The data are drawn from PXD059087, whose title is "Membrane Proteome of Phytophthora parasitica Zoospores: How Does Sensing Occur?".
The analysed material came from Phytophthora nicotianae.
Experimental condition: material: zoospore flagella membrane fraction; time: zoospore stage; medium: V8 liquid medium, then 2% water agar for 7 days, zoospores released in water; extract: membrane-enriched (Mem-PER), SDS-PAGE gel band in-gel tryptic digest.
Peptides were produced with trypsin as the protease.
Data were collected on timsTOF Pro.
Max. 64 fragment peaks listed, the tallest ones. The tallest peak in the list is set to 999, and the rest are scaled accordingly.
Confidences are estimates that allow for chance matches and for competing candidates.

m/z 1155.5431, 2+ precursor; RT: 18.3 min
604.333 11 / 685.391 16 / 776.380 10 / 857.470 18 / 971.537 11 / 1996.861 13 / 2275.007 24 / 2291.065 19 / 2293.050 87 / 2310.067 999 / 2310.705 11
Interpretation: LTVTAAQTANSC[+57.0215]NSDGN[+0.9840]GIADTK [toss-up, 55%]
Measured neutral mass: 2309.072 Da
Ion assignments:
- y6, 604.33
- b7, 685.39
- y8, 776.38
- b9, 857.47
- y20, 1996.86
- precursor, 2310.07